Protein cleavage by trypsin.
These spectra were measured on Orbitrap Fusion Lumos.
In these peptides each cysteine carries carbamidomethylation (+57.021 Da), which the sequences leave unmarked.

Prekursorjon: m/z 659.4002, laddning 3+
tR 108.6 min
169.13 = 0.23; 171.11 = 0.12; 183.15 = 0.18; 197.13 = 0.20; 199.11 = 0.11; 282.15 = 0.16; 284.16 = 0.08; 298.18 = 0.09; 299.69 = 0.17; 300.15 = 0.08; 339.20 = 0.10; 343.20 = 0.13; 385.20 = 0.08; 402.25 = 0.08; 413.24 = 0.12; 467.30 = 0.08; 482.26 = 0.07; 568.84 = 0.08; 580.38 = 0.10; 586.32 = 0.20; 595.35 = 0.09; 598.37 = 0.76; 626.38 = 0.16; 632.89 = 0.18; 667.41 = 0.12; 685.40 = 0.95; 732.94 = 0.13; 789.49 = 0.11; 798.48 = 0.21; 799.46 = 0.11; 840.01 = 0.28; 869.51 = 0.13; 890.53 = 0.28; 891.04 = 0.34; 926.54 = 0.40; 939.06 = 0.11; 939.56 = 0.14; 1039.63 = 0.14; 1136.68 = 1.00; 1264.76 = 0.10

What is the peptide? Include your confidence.
VPTTLSIKPLGAISPVLNR (prob. 99%)

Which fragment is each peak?
169.13 -> a2, 171.11 -> int. LG, 197.13 -> b2, 199.11 -> int. PT, 282.15 -> int. PTT-H2O, 284.16 -> int. SPV, 298.18 -> b3, 299.69 -> y5^2, 300.15 -> int. PTT, 339.20 -> int. PLGA, 343.20 -> y6^2, 402.25 -> y3, 413.24 -> int. PTTL, 568.84 -> y11^2, 598.37 -> y5, 626.38 -> y18^3, 632.89 -> y12^2, 685.40 -> y6, 732.94 -> y14^2, 789.49 -> y15^2, 798.48 -> y7, 840.01 -> y16^2, 869.51 -> y8, 890.53 -> y17^2, 891.04 -> y17^2+i, 926.54 -> y9, 939.06 -> y18^2, 939.56 -> y18^2+i, 1039.63 -> y10, 1136.68 -> y11, 1264.76 -> y12